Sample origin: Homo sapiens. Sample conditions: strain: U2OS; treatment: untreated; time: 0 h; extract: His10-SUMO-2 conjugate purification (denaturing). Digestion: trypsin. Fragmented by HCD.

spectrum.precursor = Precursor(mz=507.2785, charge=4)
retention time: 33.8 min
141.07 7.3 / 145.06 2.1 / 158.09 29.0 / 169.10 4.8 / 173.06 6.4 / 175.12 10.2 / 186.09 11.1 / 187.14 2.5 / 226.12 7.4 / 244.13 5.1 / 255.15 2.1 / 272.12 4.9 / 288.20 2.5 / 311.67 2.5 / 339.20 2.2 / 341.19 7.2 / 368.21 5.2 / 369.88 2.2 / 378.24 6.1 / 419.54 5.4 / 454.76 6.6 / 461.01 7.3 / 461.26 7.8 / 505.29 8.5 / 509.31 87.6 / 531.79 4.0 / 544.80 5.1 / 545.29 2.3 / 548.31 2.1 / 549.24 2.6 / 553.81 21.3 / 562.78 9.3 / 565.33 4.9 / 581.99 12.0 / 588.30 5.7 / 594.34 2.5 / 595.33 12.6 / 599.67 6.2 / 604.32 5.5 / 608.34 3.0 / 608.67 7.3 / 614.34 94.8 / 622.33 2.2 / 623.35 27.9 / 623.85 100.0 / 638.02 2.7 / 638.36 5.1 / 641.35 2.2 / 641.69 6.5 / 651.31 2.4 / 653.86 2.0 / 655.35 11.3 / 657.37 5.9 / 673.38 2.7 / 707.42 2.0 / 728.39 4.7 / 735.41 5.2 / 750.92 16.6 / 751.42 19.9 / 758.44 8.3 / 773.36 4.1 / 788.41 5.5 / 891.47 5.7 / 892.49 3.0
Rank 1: NAPSRPPSLPTPRPASQPR - near certain
Mods: none | Formula: C87H144N30O26 | Calculated monoisotopic mass: 2025.0868 Da | Explained intensity: 42% | From protein: ATPase MORC2 (MORC2, Q9Y6X9) | Protein positions: 624-642 | Taxon: Homo sapiens
Annotated peaks:
158.09  a2
175.12  y1
186.09  b2
255.15  a3
341.19  int(PSR)
454.76  y8++
461.01  y17++++
461.26  y17++++ isotope
505.29  y9++
544.80  y10-H2O++
545.29  y10-NH3++
553.81  y10++
581.99  y16+++
614.34  y17+++
622.33  int(PSRPPS)
638.02  y18+++
638.36  y18+++ isotope
653.86  y12++
655.35  y6
750.92  y14++
751.42  y14++ isotope
891.47  y8-NH3